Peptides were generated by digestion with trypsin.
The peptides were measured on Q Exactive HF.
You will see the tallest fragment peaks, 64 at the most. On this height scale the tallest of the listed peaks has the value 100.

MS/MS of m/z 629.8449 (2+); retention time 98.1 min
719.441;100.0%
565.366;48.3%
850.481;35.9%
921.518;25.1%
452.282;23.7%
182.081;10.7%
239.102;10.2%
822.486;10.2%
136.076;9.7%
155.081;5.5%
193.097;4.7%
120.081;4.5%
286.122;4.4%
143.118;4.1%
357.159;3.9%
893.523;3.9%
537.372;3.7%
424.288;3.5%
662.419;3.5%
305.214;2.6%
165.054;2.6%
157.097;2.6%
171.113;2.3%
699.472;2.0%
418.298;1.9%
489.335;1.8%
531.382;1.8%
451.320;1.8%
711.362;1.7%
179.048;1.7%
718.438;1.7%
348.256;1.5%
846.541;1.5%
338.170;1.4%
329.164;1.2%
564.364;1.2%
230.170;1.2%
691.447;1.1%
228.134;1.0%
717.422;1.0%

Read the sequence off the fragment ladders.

The precursor appears at m/z 629.8449 with charge 2+; its neutral mass is 1257.675 Da.

Here is the y series, read from the C-terminus and starting from water plus a proton (19.018):
y1 182.081: +163.063 = Y
y2 239.102: +57.021 = G
y3 338.170: +99.068 = V
The gap from the last y ion to the whole peptide (MH+) is 920.51, which corresponds to an unread stretch

b series, N-terminal residue first, counted from a proton (1.007):
b1 452.282: +451.275 = F with the terminal +304.21
b2 565.366: +113.084 = L/I
b3 662.419: +97.053 = P
b4 719.441: +57.022 = G
b5 850.481: +131.040 = M
b6 921.518: +71.037 = A
The last b ion falls 319.15 short of MH+ minus water, which corresponds to a gap that fits R + Y (order open)

The sequence assigned to this spectrum is [TMTpro]-FLPGMAVGY, and its computed mass is 1257.675 Da. The mass differences alone cannot distinguish L from I.

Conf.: 0.99
Labelled peaks: y1 at 182.081; y2 at 239.102; y3 at 338.170; b1 at 452.282; b2 at 565.366; b3 at 662.419; b4 at 719.441; b5 at 850.481; b6 at 921.518; a1 at 424.288; a2 at 537.372; a4 at 691.447; a5 at 822.486; a6 at 893.523; internal AV-CO at 143.118; internal PG at 155.081; internal VG at 157.097; internal AV at 171.113; internal AVG at 228.134; internal PGM at 286.122; internal PGMA at 357.159; immonium F at 120.081; immonium Y at 136.076; tag ion at 305.214